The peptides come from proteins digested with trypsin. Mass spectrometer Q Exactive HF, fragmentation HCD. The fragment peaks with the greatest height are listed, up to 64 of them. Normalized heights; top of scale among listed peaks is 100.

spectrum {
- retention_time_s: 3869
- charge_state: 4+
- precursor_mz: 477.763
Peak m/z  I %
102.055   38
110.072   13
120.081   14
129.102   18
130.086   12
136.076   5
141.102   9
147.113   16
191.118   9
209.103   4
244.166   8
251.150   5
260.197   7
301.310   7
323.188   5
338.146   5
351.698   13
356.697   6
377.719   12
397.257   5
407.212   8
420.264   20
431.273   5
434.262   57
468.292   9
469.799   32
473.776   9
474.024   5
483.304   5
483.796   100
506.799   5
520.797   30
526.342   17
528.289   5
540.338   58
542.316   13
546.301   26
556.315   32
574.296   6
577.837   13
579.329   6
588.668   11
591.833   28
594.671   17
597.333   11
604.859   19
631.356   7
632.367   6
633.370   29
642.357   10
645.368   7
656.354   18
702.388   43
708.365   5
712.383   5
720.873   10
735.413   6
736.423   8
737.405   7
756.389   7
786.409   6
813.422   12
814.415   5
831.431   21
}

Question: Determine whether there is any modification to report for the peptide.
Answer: No modifications to list.

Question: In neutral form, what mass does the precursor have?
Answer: 1907.023 Da, calculated as (m/z − 1.00728) × 4.

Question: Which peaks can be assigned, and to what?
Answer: y1 (147.113) | y2 (260.197) | y3 (397.257) | y4 (468.292) | y5 (597.333) | b9²⁺ (520.797) | b10²⁺ (556.315) | b11²⁺ (591.833) | b12²⁺ (656.354) | b13²⁺ (720.873) | b14²⁺ (756.389) | y1-H2O (129.102) | y1-NH3 (130.086) | y5-H2O (579.329) | y6-H2O (708.365) | EAH internal (338.146) | immonium E (102.055) | immonium H (110.072)

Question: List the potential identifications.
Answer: SEAVRRLVEAAEEAHLK
Match confidence: very strong